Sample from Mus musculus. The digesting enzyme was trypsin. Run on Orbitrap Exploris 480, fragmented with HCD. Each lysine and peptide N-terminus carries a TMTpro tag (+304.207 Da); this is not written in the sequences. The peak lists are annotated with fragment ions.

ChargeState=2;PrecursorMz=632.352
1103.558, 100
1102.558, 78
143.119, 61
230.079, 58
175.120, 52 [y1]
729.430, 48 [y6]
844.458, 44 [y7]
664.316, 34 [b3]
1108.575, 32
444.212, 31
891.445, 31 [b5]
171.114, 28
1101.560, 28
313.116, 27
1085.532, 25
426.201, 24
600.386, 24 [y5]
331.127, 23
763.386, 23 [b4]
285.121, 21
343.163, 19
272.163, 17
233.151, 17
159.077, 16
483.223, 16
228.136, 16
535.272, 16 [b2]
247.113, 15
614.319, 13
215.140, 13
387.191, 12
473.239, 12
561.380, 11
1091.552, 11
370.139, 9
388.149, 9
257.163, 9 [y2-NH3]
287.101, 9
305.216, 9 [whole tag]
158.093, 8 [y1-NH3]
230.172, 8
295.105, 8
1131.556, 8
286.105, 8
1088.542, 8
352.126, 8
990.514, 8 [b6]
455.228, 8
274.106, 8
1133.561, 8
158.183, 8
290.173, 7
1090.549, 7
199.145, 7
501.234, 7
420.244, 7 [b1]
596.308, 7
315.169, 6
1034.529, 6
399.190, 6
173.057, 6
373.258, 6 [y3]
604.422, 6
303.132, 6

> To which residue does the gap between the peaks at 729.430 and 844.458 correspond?
Observed 115.028, residue mass 115.027, matched to aspartate (D).

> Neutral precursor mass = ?
Multiplying (m/z − 1.00728) by 2 gives a neutral mass of 1262.689 Da.

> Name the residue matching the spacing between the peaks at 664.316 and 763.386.
Observed 99.070, residue mass 99.068, matched to valine (V).

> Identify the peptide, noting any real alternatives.
DDEVQVVR
Probability: 99%
Next best: none

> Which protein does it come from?
Large ribosomal subunit protein uL24 (Rpl26, P61255), residues 52 to 59 (other genes whose proteins hold it: 1).

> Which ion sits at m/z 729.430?
At m/z 729.430 the ion is y6, which denotes the last 6 residues (EVQVVR), charge 1+.

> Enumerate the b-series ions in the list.
b1, b2, b3, b4, b5 and b6.

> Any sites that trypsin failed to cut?
No.